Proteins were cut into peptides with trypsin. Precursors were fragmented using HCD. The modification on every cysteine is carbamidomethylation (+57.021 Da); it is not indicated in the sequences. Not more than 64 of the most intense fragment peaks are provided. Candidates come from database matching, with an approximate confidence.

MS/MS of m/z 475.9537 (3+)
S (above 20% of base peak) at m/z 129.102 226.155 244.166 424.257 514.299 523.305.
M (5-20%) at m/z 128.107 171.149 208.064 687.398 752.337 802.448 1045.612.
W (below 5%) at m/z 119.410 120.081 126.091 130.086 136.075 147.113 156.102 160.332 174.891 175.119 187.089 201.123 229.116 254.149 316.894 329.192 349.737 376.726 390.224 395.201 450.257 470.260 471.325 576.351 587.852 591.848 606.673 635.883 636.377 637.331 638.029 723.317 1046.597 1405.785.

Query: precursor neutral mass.
1424.839 Da, calculated as (m/z − 1.00728) × 3.

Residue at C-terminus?
The residue is lysine (K).

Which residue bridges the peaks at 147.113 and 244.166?
With a residue mass of 97.053, proline (P) matches the gap of 97.053.

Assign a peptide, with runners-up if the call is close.
[Acetyl]-LPKPPVGPKPEPK (confidence 99%)

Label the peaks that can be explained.
147.11 [y1] | 244.17 [y2] | 470.26 [y4] | 1045.61 [y10] | 523.31 [y10²⁺] | 635.88 [y12²⁺] | 424.26 [y12³⁺] | 156.10 [b1] | 591.85 [b11²⁺] | 129.10 [y1-H2O] | 130.09 [y1-NH3] | 226.16 [y2-H2O] | 514.30 [y10-H2O²⁺] | 128.11 [a1] | 254.15 [internal-PVG] | 576.35 [internal-PKPPVG]